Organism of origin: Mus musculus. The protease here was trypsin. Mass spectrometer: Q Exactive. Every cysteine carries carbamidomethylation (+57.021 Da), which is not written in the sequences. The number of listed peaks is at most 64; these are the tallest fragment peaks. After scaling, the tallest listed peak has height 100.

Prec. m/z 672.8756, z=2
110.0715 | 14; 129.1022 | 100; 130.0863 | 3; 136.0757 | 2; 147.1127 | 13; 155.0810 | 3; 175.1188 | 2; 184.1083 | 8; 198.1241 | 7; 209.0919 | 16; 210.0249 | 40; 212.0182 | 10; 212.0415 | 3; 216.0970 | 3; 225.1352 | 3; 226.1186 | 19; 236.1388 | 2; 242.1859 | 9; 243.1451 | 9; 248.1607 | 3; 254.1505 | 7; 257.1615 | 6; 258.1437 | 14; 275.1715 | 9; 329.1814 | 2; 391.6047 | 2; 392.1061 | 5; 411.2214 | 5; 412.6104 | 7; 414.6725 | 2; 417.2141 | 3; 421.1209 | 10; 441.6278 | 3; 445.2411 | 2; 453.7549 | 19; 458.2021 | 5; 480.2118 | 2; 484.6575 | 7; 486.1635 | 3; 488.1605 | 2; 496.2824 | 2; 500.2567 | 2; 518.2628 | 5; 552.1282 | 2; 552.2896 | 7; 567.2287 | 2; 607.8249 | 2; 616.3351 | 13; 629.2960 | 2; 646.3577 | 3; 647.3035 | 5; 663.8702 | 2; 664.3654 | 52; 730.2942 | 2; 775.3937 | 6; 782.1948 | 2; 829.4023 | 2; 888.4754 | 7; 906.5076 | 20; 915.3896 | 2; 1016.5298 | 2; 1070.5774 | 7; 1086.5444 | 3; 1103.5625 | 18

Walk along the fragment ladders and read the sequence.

Since the precursor at m/z 672.8756 has charge 2+, its neutral mass is 1343.737 Da.

Take water plus a proton (19.018) as the start and read the y series from the C-terminus:
y1 147.1127: +128.0949 = K
y2 275.1715: +128.0588 = Q
y4 518.2628: +243.0913 = a gap that may be D + Q, or E + N, or G + W (this step gives no order)
y5 647.3035: +129.0407 = E
y6 775.3937: +128.0902 = K
y7 888.4754: +113.0817 = L/I
y8 1016.5298: +128.0544 = Q
y9 1103.5625: +87.0327 = S
Going from the last y ion to the whole peptide (MH+): 241.18 = a gap that may be K + L/I (this step gives no order)

b ladder, starting at 1.007 for a proton, read from the N-terminus:
b2 242.1859: +241.1786 = a gap that may be K + L/I (this step gives no order)
b? 1070.5774: +828.3915 = an open gap
Last b ion to whole peptide (MH+, less water): 256.16 = a gap that may be K + Q (this step gives no order)

Putting the steps together: <241.1786>SQLKE<243.0913>QK. This is not a full sequence. Mass does not tell L from I, so L stands for either.

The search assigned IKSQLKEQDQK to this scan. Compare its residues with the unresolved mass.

241.1786 Da is IK, whose residues add up to 241.179.
243.0913 Da is QD, whose residues add up to 243.086.
The whole peptide comes to 1343.741 Da, against 1343.737 measured.

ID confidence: very strong, 99%
What each peak is: 129.1022 y(1)-H2O; 130.0863 y(1)-NH3; 147.1127 y(1); 242.1859 b(2); 257.1615 y(2)-H2O; 258.1437 y(2)-NH3; 275.1715 y(2); 329.1814 internal SQL; 500.2567 y(8)-NH3++; 518.2628 y(4); 552.2896 y(9)++; 607.8249 y(10)-NH3++; 616.3351 y(10)++; 629.2960 y(5)-H2O; 647.3035 y(5); 663.8702 p-H2O++; 664.3654 p-NH3++; 775.3937 y(6); 888.4754 y(7); 1016.5298 y(8); 1070.5774 b(9); 1086.5444 y(9)-NH3; 1103.5625 y(9)